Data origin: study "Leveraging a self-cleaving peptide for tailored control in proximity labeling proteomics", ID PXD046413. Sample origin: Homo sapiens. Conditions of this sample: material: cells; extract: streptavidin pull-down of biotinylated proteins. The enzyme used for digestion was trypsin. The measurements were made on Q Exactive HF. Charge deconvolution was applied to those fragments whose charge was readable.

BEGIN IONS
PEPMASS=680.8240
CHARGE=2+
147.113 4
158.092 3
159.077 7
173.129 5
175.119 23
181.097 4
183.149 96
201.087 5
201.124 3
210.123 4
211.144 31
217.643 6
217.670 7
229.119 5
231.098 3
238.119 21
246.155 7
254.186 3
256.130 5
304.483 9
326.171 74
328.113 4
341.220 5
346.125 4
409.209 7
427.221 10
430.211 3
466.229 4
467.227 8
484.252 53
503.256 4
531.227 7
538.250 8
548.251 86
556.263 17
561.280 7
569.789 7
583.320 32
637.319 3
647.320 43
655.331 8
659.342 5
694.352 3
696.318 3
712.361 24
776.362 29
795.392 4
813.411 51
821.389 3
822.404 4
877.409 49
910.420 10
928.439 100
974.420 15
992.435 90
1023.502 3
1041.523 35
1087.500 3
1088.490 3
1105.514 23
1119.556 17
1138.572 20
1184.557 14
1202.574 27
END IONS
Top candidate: GTPLDTEVPM(ox)ER 99%
Elemental formula: C56H93N15O22S
Calculated monoisotopic mass: 1359.6340 Da
Error: -0.4 ppm
Matched intensity: 87%
Bond coverage: 8 of 11
From protein: Pyruvate carboxylase, mitochondrial (PC, P11498)
Location: 819-830
Organism: Homo sapiens
Peaks accounted for:
y1 175.119
y4 548.251
y5 647.320
y6 776.362
y7 877.409
y8 992.435
y9 1105.514
y10 1202.574
b2 159.077
b3 256.130
y1-NH3 158.092
y4-CH4SO 484.252
y4-NH3 531.227
y5-CH4SO 583.320
y6-CH4SO 712.361
y7-CH4SO 813.411
y8-CH4SO 928.439
y8-H2O 974.420
y9-CH4SO 1041.523
y9-NH3 1088.490
y10-CH4SO 1138.572
y10-H2O 1184.557
b3-H2O 238.119
b5-H2O 466.229
b7-H2O 696.318
b8-H2O 795.392
internal PL-CO 183.149
internal LD-CO 201.124
internal PL 211.144
internal LD 229.119
internal TE 231.098
internal PLD 326.171
internal DTE-H2O 328.113
internal DTE 346.125
internal TPLD 427.221
internal PLDTE 556.263
internal PLDTEV 655.331